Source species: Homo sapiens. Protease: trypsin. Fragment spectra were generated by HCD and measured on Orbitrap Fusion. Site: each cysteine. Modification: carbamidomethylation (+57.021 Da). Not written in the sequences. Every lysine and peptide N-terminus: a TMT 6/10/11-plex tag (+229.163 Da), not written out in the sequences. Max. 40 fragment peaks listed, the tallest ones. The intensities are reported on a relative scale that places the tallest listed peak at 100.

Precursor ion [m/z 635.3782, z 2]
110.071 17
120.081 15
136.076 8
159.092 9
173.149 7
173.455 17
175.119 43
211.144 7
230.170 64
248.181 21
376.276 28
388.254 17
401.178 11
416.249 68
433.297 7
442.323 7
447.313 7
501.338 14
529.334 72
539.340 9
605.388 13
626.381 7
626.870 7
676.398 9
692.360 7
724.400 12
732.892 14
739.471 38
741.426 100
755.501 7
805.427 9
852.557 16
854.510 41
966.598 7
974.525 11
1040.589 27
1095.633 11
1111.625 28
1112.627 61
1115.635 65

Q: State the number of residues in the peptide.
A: Its length is 8 residues.

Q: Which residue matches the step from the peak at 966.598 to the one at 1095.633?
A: Measured gap 129.035 versus residue mass 129.043: a match to glutamate (E).

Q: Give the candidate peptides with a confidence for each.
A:
- WIPLINER	confident

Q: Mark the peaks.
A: y6 741.426, b2 529.334, b1 416.249, tag ion 230.170, y1 175.119, y7 854.510, b4 739.471, a1 388.254, b5 852.557, a2 501.338, y6-NH3 724.400, y3-NH3 401.178, b7 1095.633, W immonium 159.092, b6 966.598, b3 626.381, precursor-NH3++ 626.870, int. IP 211.144

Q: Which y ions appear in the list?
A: y1, y6 and y7.

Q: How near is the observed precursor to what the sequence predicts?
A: That is an error of -2.0 ppm, since the calculated m/z is 635.3795.

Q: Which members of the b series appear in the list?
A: b1, b2, b3, b4, b5, b6 and b7.